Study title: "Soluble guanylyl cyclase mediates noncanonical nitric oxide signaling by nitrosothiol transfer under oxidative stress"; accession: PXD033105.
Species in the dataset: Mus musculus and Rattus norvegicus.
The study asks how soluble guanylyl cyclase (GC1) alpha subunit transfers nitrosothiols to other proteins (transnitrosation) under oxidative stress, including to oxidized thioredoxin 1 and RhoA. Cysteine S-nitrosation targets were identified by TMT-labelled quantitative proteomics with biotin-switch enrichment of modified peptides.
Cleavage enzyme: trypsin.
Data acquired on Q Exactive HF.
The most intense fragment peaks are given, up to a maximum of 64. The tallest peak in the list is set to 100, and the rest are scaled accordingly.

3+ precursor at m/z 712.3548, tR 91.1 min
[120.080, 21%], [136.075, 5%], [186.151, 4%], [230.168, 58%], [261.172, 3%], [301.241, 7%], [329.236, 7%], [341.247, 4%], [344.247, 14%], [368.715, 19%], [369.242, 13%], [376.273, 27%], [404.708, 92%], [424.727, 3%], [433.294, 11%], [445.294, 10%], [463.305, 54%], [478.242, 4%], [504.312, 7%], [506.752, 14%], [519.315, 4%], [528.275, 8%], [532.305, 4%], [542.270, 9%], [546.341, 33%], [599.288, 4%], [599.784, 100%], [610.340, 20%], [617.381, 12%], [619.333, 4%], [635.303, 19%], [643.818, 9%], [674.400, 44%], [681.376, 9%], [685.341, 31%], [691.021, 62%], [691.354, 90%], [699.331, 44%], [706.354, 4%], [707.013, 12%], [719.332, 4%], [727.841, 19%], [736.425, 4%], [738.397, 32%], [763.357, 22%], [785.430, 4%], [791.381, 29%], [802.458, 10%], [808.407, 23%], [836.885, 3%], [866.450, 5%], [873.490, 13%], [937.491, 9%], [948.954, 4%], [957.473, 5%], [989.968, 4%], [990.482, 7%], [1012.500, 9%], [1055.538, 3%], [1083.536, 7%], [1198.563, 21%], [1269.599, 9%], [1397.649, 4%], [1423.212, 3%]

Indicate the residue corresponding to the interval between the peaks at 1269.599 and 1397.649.
The residue mass of glutamine (Q) is 128.059, which matches the gap of 128.050.

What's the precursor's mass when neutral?
Result 2134.043 Da; calc: (m/z − 1.00728) × 3.

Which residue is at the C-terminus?
K, lysine.

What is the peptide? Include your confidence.
[+229.1629]-RYSGDFGADAQGAM[+15.9949]SK[+229.1629] - 0.99

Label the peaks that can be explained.
Imm-F (120.080); Imm-Y (136.075); tag ion (230.168); y1 (376.273); b5^2 (404.708); y6-18^2 (424.727); y2-18 (445.294); y2 (463.305); b6^2 (478.242); b7^2 (506.752); b2-17 (532.305); b8^2 (542.270); y3-64 (546.341); b9^2 (599.784); y3 (610.340); y4-64 (617.381); b3-17 (619.333); b10^2 (635.303); y5-64 (674.400); y4 (681.376); prec-64^3 (691.021); prec-64^3 M+1 (691.354); b11^2 (699.331); prec-18^3 (706.354); b12-17^2 (719.332); b12^2 (727.841); y5 (738.397); b13^2 (763.357); b5-17 (791.381); y6-64 (802.458); b5 (808.407); b14^2 (836.885); y6 (866.450); y7-64 (873.490); y7 (937.491); b7 (1012.500); a8 (1055.538); b8 (1083.536); b9 (1198.563); b10 (1269.599); b11 (1397.649)

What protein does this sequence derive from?
Myoglobin (Mb, Q9QZ76, Rattus norvegicus), residues 119 to 134.

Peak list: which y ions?
y1, y2, y3, y4, y5, y6 and y7.

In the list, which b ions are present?
b5, b6, b7, b8, b9, b10, b11, b12, b13 and b14.